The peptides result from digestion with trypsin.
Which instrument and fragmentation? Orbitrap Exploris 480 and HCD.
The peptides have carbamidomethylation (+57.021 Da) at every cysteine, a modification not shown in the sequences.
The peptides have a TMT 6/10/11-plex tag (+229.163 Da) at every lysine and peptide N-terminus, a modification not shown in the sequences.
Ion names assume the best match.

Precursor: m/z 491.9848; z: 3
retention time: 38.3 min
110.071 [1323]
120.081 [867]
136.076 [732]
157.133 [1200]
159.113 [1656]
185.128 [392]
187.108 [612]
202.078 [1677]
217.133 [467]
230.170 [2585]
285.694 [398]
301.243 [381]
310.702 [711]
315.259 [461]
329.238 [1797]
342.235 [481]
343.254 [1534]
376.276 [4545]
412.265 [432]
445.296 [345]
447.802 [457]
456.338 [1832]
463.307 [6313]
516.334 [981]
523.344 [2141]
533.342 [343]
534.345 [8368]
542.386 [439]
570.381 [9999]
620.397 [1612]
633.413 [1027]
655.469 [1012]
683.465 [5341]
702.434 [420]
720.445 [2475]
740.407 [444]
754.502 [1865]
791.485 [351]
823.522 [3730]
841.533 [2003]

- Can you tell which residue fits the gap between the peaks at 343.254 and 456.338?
  Spacing 113.084 -> leucine or isoleucine (L/I), residue mass 113.084.

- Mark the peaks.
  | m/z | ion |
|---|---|
| 157.13 | LA-CO internal |
| 159.11 | SV-CO internal |
| 185.13 | LA internal |
| 187.11 | SV internal |
| 230.17 | intact tag |
| 315.26 | a1 |
| 343.25 | b1 |
| 376.28 | y1 |
| 445.30 | y2-H2O |
| 456.34 | b2 |
| 463.31 | y2 |
| 516.33 | y3-H2O |
| 534.35 | y3 |
| 542.39 | a3 |
| 570.38 | b3 |
| 633.41 | y4 |
| 655.47 | a4 |
| 683.47 | b4 |
| 702.43 | y5-H2O |
| 720.45 | y5 |
| 754.50 | b5 |
| 791.49 | y6 |
| 823.52 | b6-H2O |
| 841.53 | b6 |

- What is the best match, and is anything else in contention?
  1. ILNLASVASK [99%]

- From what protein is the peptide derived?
  SDR family oxidoreductase (EG352_02960, A0AAD0YTT8, Chryseobacterium indologenes), residues 136 to 145 (shared; other genes: 2).